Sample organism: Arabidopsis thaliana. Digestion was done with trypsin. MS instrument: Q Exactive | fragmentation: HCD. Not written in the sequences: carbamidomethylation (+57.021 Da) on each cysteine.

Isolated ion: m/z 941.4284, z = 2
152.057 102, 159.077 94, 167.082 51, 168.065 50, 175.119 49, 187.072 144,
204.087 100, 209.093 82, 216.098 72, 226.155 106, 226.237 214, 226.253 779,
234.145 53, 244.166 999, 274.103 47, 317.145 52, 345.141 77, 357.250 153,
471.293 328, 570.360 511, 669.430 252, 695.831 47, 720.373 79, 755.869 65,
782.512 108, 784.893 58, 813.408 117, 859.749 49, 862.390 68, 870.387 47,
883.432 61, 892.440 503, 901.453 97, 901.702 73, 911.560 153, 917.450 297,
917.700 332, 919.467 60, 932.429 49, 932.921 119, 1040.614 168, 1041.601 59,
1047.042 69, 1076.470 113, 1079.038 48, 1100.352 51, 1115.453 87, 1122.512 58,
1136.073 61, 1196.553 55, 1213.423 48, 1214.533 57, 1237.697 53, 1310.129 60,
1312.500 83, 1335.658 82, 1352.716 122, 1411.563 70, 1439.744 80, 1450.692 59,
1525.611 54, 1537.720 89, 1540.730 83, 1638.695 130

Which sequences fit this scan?
SAGESDS[Phospho]QEELVVNIPK
Confidence in the match: confident

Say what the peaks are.
244.17 = y(2)+, 357.25 = y(3)+, 471.29 = y(4)+, 570.36 = y(5)+, 669.43 = y(6)+, 782.51 = y(7)+, 911.56 = y(8)+, 1335.66 = y(11)+, 1450.69 = y(12)+, 1537.72 = y(13)+, 862.39 = y(15)++, 159.08 = b(2)+, 216.10 = b(3)+, 345.14 = b(4)+, 1100.35 = b(10)+, 1213.42 = b(11)+, 1312.50 = b(12)+, 1411.56 = b(13)+, 1525.61 = b(14)+, 1638.70 = b(15)+, 226.16 = y(2)-H2O+, 1352.72 = y(12)-H3PO4+, 1439.74 = y(13)-H3PO4+, 720.37 = y(13)-H3PO4++, 784.89 = y(14)-H3PO4++, 813.41 = y(15)-H3PO4++, 1115.45 = b(11)-H3PO4+, 1214.53 = b(12)-H3PO4+, 1540.73 = b(15)-H3PO4+, 317.15 = a(4)+, 892.44 = prec-H3PO4++, 932.43 = prec-H2O++, 932.92 = prec-NH3++, 187.07 = int GE, 274.10 = int GES

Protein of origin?
Enhancer of polycomb-like protein (F4D11.180, O65537), residues 149 to 165; the same sequence is also encoded elsewhere (other genes: 5).

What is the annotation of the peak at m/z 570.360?
Assignment for m/z 570.360: y(5)+, i.e. the last 5 residues (VNIPK), charge 1+.

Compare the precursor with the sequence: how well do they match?
The error is +0.9 ppm relative to the theoretical m/z of 941.4275.